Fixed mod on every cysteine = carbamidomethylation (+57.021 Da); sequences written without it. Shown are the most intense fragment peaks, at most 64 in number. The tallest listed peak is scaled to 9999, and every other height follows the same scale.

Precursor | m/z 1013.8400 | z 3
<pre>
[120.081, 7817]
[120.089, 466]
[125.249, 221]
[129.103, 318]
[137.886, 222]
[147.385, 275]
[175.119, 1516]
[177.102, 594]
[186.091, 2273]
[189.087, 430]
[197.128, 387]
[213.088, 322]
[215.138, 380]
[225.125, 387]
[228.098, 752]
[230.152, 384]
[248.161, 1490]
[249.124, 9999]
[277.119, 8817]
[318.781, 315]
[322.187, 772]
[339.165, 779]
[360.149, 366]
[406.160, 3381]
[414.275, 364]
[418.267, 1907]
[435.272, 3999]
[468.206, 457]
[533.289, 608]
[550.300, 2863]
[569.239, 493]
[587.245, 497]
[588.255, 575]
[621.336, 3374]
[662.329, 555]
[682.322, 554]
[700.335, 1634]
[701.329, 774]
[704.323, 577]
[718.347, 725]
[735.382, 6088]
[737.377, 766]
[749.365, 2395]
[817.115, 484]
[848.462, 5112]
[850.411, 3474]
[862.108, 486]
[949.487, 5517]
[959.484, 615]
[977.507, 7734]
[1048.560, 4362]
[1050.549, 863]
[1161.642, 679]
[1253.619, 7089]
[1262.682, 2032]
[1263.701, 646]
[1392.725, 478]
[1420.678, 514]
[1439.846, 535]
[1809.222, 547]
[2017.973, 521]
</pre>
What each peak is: 175.119 is y1 +R, 322.187 is y2 +F, 435.272 is y3 +L, 550.300 is y4 +D, 621.336 is y5 +A, 735.382 is y6 +N, 848.462 is y7 +L, 977.507 is y8 +E, 1253.619 is y10 +FE, 718.347 is y6-NH3, 189.087 is int(TS), 197.128 is int(IT-H2O), 215.138 is int(IT), 249.124 is int(FE-CO), 277.119 is int(FE), 406.160 is int(FEE), 120.081 is immonium F
Peptide: LYEGIDFYTSITRARFEELNADLFR [0.90]
Modified residues: none
Chemical formula: C139H207N35O42
Backbone bonds with an ion: 9 of 24
Source protein: Heat shock cognate 71 kDa protein (HSPA8, P11142)
Position in protein: 287-311
Neutral mass: 3038.498 Da
Order not fixed by the main ion series: L1-R15, F16-E17

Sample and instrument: In terms of species, the sample is from Homo sapiens. Fragmentation was done with HCD.